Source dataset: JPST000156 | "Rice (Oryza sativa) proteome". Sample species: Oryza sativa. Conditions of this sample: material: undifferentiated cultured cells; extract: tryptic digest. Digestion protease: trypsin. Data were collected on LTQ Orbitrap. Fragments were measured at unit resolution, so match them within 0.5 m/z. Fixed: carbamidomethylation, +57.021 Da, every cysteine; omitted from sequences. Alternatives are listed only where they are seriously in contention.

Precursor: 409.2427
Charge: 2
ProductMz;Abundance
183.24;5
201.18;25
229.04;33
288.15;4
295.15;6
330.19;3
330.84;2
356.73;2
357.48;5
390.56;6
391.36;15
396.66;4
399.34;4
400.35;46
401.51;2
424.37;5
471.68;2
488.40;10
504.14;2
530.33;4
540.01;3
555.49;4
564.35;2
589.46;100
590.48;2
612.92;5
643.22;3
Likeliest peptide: DITSLLR (0.99)
Elemental formula: C35H64N10O12 | Error: +0.4 ppm | Intensity explained: 77% | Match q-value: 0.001 | Observed mass: 816.471 Da
Ions assigned:
mz,ion
201.18,a2
229.04,b2
288.15,y2
330.19,b3
399.34,b4-H2O
400.35,precursor-H2O^2
488.40,y4
530.33,b5
589.46,y5
590.48,y5 iso1
643.22,b6